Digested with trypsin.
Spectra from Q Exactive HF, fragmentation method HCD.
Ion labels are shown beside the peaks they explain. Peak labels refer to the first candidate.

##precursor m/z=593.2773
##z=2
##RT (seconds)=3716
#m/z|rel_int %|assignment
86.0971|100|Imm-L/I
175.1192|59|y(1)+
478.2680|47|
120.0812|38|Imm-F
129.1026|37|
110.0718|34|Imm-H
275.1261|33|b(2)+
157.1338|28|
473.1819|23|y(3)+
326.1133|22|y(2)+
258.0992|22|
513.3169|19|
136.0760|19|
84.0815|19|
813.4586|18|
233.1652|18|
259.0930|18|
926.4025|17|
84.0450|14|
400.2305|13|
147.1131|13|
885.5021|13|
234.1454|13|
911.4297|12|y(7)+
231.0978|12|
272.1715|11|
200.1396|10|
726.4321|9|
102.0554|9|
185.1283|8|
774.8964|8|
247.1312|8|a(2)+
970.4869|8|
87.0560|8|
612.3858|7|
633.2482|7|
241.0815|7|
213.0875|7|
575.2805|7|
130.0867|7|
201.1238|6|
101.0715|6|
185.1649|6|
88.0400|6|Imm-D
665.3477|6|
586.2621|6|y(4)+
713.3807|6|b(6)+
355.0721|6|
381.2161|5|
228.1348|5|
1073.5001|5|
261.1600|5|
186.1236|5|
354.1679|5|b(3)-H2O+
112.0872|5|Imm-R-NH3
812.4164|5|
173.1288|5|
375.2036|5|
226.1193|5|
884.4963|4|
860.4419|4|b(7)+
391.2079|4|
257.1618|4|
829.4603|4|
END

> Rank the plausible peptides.
HHPDLIFC[Trioxidation]R
Estimated probability: 90%
Other candidates: n/a

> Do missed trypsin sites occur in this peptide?
No site was missed.

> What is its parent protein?
PHD finger-like domain-containing protein 5A (PHF5A, Q7RTV0), residues 4 to 12.